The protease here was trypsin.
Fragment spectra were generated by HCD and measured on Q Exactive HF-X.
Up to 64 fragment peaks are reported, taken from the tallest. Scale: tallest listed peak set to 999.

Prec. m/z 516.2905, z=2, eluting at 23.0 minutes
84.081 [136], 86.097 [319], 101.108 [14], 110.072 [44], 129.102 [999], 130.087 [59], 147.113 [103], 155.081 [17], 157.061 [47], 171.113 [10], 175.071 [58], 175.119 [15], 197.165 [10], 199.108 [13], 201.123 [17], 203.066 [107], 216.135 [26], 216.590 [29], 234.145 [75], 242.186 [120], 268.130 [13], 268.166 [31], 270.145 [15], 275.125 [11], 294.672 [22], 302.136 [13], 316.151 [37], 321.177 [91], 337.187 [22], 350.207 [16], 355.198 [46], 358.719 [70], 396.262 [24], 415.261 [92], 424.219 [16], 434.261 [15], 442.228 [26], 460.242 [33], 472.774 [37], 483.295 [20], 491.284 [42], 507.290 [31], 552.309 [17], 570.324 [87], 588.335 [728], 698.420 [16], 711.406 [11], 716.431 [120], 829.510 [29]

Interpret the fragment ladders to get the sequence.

The 2+ precursor at m/z 516.2905 corresponds to a neutral mass of 1030.566 Da.

y series, C-terminal end first, starting from the mass of water plus a proton (19.018):
y1 147.113: +128.095 = K
y2 234.145: +87.032 = S
y3 321.177: +87.032 = S
y4 434.261: +113.084 = L/I
y5 491.284: +57.023 = G
y6 588.335: +97.051 = P
y7 716.431: +128.096 = K
y8 829.510: +113.079 = L/I
How far from the last y ion to MH+? 202.06 = perhaps A + M, or C + V, or D + S (order unknown)

b series, N-terminal residue first, counted from a proton (1.007):
b2 203.066: +202.059 = perhaps A + M, or C + V, or D + S (order unknown)
b3 316.151: +113.085 = L/I
b ion 711.406: +395.255 = an unresolved gap
Last b -> MH+ - H2O (whole peptide): 302.16 = an unresolved gap

Reading, N- to C-terminus: (202.059 Da)LKPGLSSK (unresolved stretches are given as masses). L stands for leucine or isoleucine, which have the same mass.

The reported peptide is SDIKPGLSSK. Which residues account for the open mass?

202.059 = SD (calculated 202.059)
Peptide mass: 1030.566 Da (calculated).

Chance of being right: 99%
Explained peaks: 84.081 (imm. K-NH3), 86.097 (imm. L/I), 101.108 (imm. K), 129.102 (y1-H2O), 130.087 (y1-NH3), 147.113 (y1), 155.081 (internal PG), 171.113 (internal GL), 175.071 (a2), 201.123 (internal LS), 203.066 (b2), 216.135 (y2-H2O), 234.145 (y2), 242.186 (internal IK), 268.166 (internal PGL), 294.672 (y6++), 316.151 (b3), 321.177 (y3), 350.207 (y7-NH3++), 355.198 (internal PGLS), 358.719 (y7++), 396.262 (internal IKPG), 415.261 (y8++), 434.261 (y4), 442.228 (internal PGLSS), 472.774 (y9++), 491.284 (y5), 507.290 (prec-H2O++), 570.324 (y6-H2O), 588.335 (y6), 698.420 (y7-H2O), 711.406 (b7), 716.431 (y7), 829.510 (y8)